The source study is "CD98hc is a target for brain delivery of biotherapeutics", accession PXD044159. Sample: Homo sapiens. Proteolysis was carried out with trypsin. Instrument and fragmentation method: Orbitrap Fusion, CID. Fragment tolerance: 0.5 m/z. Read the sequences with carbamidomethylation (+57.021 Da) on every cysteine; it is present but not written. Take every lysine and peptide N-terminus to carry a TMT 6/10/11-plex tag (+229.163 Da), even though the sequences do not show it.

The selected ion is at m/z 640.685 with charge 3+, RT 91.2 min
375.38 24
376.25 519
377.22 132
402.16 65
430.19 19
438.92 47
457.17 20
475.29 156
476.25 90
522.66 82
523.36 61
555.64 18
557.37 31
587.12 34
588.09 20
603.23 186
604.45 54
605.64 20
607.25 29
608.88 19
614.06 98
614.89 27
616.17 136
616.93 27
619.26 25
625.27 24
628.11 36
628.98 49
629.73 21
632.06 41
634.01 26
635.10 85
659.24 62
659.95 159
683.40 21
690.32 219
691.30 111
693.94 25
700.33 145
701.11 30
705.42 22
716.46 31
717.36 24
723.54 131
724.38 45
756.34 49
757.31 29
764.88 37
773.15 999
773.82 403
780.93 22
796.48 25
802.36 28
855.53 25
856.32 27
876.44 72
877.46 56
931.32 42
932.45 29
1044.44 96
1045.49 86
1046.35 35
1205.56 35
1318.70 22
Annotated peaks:
376.25,y1
475.29,y2
716.46,y4
876.44,y5
616.17,y9²⁺
402.16,b2
619.26,b4
690.32,b5
931.32,b8
1044.44,b9
522.66,b9²⁺
659.24,b11²⁺
723.54,b12²⁺
773.15,b13²⁺
856.32,b7-H2O
603.23,y3 or b10²⁺
377.22,y1 13C
691.30,b5 13C
932.45,b8 13C
Match: TACGAPSGICLQVK [0.99]
Modifications: only the fixed ones | Elemental formula: C76[13C]8H144N20[15N]2O24S2 | Matched intensity: 58% | Bonds covered: 9 of 13 | Order not fixed by the main ion series: T1-A2, C3-G4, P6-G8